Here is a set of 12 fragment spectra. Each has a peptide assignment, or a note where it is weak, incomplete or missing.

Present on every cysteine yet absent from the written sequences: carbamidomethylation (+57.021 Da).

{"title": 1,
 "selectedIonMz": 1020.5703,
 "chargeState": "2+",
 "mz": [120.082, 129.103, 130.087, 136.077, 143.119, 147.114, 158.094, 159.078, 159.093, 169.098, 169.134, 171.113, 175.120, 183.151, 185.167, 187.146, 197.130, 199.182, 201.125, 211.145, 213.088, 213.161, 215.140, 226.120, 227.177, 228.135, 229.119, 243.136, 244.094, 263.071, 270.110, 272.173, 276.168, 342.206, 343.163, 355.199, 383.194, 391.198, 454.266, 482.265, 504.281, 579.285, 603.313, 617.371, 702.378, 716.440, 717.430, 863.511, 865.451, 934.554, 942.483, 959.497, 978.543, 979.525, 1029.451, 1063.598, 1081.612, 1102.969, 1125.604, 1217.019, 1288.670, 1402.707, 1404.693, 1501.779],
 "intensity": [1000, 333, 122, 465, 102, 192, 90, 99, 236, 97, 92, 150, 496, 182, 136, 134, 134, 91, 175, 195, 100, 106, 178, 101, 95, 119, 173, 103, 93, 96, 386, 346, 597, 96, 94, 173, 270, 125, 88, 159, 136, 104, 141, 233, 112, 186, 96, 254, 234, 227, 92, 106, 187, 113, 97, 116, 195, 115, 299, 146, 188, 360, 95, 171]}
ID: none found

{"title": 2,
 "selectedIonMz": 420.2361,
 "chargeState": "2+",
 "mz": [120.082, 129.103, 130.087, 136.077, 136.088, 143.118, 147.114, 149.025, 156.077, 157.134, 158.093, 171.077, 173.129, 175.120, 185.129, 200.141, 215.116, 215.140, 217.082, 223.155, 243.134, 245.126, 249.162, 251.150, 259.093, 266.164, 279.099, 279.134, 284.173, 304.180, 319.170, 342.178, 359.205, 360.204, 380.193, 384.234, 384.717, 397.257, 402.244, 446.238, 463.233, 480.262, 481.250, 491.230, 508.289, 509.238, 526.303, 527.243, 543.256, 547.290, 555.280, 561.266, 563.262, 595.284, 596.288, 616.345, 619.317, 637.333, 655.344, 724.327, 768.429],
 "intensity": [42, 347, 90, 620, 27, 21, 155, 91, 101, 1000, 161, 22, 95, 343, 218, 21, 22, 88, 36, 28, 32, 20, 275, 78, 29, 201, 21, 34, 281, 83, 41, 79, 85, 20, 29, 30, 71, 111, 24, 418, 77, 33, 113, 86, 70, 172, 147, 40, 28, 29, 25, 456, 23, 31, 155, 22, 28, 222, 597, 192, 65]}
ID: ALEELHK [98%]
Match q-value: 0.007
Peaks accounted for:
a2	157.134
y5	655.344
y1-H2O	129.103
y2	284.173
y5-H2O	637.333
b2	185.129
y2-H2O	266.164
internal EELH	509.238
y1	147.114
y4	526.303
y3	397.257
y1-NH3	130.087
y6++	384.717
y4-H2O	508.289
y6	768.429
y5-H2O++	319.170
internal ELH	380.193

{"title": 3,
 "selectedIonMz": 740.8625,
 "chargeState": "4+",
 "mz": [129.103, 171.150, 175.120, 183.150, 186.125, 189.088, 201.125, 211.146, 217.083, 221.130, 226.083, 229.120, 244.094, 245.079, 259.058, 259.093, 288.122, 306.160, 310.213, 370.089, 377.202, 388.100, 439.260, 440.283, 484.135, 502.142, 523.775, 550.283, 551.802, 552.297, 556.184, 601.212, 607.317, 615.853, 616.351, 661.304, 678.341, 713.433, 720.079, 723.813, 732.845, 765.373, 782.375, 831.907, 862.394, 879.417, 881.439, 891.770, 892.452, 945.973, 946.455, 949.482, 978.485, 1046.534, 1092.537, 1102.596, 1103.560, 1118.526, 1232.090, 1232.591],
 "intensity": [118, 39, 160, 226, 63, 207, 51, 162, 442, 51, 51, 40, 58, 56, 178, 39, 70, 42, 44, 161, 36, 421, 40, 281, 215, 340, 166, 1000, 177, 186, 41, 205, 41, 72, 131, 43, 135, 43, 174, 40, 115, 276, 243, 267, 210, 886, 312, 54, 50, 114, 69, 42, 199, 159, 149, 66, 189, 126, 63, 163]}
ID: SEAPIVETNEEVVVEEAEKKDEETEK [90%]
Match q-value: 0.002; Source protein: Cytosolic calcium-binding protein 2 (CCaP2, O65370)
Peaks accounted for:
b2	217.083
y15++	881.439
y14++	831.907
y13++	782.375
a2	189.088
y21++ M+1	1232.591
y9-NH3	1118.526
y1-H2O	129.103
y12++	732.845
y16++	945.973
b3	288.122
y21++	1232.090
y23+++	891.770
internal PIV	310.213
internal PIVE	439.260
y3	377.202

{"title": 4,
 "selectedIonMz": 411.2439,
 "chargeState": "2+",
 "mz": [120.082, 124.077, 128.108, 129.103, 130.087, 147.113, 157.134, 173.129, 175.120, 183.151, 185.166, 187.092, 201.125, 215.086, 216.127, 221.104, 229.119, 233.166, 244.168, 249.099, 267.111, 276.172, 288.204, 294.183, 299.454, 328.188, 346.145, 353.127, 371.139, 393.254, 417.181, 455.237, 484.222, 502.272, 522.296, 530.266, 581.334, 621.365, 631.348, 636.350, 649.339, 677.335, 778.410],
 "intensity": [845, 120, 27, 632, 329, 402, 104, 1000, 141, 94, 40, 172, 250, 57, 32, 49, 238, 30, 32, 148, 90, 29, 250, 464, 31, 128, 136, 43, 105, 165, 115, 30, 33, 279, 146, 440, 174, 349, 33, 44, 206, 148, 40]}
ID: SLVEVFK [85%]; else another sequence or form [15%]
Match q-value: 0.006
Peaks accounted for:
a2	173.129
imm(F)	120.082
y1-H2O	129.103
y2	294.183
y1	147.113
y5	621.365
y1-NH3	130.087
b2	201.125
internal VE	229.119
y3	393.254
y4	522.296
internal VEV	328.188
y2-H2O	276.172

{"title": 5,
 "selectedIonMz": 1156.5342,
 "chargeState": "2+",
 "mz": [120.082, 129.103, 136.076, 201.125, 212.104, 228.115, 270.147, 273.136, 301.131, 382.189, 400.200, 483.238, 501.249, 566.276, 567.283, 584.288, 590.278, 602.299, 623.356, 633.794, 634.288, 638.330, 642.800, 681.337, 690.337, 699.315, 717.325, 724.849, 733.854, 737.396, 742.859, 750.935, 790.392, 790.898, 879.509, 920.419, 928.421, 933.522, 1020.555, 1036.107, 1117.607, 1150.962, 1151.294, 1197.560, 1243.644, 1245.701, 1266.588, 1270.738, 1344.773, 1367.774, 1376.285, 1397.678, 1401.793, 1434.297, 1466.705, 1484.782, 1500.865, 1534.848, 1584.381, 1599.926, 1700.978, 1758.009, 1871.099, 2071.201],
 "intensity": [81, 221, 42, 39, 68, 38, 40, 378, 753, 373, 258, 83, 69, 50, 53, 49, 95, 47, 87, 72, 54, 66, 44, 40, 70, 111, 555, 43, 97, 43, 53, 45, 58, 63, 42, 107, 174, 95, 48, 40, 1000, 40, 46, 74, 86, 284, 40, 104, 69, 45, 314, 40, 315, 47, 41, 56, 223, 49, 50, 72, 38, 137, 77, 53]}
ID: no peptide assigned

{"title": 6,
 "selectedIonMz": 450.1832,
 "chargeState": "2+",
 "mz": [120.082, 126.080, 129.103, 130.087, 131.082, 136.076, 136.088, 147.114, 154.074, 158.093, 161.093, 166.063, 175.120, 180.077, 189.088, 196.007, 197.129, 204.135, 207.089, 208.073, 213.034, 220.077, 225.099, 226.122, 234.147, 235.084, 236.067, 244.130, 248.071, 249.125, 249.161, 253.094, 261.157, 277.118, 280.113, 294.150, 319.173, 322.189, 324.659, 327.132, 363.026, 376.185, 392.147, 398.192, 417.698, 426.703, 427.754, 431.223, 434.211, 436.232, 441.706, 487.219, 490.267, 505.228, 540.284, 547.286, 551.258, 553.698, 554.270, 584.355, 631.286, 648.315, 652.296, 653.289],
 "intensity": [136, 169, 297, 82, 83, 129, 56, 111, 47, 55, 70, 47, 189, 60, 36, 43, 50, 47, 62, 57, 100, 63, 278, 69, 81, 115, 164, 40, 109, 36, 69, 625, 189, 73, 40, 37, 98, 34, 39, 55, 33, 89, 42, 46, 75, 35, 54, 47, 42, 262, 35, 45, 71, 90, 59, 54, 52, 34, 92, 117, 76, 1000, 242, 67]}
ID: SCFEDNK [90%]
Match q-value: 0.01; Source protein: Cytosolic Fe-S cluster assembly factor NBP35 (NBP35, Q8H1Q2)
Peaks accounted for:
y1-H2O	129.103
y5	652.296
y2	261.157
imm(F)	120.082
y1	147.114
b2	248.071
y4	505.228
y3	376.185
y1-NH3	130.087
a2	220.077
y4-H2O	487.219
y2-NH3	244.130

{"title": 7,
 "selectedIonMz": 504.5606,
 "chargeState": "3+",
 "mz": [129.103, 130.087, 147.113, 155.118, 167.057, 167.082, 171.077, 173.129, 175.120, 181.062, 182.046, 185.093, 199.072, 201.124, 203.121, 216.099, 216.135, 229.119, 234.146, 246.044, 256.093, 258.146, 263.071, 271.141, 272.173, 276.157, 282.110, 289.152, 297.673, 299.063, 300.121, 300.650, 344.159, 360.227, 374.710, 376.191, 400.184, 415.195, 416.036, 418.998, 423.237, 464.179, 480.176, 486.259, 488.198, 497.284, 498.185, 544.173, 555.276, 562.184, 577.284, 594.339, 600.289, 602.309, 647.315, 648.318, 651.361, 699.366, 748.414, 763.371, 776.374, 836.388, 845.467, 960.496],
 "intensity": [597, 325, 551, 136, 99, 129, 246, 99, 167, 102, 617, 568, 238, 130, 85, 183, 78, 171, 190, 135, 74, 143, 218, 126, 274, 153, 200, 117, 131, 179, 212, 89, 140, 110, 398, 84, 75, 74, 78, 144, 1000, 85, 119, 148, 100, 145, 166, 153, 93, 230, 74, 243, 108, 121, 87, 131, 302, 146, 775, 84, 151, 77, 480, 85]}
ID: none found

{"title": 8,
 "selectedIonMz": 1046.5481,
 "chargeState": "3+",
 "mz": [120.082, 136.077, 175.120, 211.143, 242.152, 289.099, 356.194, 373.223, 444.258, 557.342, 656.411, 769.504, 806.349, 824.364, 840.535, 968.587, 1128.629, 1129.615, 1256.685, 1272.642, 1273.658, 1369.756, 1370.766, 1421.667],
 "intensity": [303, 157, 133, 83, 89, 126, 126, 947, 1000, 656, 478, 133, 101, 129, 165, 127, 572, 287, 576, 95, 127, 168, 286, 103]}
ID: no reliable match

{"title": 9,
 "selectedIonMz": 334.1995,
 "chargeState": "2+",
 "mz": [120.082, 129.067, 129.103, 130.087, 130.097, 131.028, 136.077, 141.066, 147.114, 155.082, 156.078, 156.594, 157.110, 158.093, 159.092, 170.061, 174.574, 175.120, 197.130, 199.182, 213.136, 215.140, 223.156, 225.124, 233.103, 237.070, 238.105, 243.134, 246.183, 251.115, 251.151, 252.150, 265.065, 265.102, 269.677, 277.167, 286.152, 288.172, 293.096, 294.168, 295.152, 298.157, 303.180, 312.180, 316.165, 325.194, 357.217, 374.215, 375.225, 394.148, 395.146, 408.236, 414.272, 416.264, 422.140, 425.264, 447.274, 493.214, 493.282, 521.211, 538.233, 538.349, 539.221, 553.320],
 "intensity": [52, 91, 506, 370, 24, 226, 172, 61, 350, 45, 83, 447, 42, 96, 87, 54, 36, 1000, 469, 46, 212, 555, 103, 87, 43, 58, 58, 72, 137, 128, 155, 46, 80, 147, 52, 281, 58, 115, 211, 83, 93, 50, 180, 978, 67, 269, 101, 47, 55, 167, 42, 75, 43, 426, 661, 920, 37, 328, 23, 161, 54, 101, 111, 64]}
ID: no peptide assigned

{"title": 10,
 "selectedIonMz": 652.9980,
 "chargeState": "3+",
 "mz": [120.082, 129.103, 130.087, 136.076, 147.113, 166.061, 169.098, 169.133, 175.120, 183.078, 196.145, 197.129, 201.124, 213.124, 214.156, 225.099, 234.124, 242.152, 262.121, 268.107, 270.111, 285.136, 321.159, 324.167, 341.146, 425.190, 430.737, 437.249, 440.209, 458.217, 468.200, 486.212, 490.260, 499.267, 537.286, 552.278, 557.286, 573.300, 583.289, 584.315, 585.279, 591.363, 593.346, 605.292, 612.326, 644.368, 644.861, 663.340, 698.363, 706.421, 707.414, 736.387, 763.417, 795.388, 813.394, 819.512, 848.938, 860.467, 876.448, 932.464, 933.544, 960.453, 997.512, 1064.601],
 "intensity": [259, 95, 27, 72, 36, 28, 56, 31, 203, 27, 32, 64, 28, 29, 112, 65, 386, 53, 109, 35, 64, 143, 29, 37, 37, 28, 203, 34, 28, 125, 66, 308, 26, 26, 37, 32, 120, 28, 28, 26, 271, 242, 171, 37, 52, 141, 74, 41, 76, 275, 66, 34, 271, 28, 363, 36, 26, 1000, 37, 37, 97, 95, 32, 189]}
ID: unknown

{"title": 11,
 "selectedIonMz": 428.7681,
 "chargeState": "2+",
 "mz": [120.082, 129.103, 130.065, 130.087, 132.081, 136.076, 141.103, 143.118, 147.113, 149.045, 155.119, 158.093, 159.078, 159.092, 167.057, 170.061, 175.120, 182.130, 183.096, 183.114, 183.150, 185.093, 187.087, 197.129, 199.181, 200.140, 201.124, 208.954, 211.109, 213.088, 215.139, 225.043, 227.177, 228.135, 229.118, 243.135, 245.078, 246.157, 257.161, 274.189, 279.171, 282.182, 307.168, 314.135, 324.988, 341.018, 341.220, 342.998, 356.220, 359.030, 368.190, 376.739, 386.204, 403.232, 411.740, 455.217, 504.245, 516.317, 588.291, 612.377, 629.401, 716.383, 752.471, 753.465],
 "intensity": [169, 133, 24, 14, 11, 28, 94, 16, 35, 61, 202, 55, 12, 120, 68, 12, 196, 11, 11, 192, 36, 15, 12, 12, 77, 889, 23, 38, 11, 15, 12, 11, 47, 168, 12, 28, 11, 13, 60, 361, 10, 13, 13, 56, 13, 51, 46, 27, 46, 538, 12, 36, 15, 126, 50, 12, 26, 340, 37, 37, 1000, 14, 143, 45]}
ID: NILLEVR [85%]; else another sequence or form [15%]
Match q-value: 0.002
Peaks accounted for:
y5	629.401
a2	200.140
y2	274.189
y4	516.317
y1	175.120
b2	228.135
y3	403.232
internal IL-CO	199.181
y2-NH3	257.161
y1-NH3	158.093
internal IL	227.177
b3	341.220
internal LLE	356.220
y5-NH3	612.377
internal LE	243.135
internal EV-CO	201.124
y3-NH3	386.204
internal LE-CO	215.139
internal EV	229.118
b2-NH3	211.109

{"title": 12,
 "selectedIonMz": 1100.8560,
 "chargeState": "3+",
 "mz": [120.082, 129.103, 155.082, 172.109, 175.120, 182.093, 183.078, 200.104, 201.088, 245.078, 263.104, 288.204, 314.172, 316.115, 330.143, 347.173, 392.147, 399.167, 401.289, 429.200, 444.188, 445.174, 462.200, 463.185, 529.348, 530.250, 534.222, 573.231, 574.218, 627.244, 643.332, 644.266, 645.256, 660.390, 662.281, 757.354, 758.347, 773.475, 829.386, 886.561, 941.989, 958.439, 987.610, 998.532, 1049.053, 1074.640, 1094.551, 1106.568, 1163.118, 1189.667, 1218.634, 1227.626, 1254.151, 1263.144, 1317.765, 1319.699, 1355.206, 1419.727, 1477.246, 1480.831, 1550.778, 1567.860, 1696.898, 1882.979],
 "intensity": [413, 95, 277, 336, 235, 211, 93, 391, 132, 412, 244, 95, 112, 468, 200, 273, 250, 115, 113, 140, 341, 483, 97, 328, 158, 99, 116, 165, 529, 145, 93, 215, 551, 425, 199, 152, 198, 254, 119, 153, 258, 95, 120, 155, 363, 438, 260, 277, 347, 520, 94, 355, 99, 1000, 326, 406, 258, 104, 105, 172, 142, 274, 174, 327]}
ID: unidentified

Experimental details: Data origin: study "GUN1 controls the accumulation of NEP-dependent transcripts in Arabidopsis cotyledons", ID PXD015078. Organism(s): Arabidopsis thaliana. The protease used was trypsin. Instrument: Q Exactive.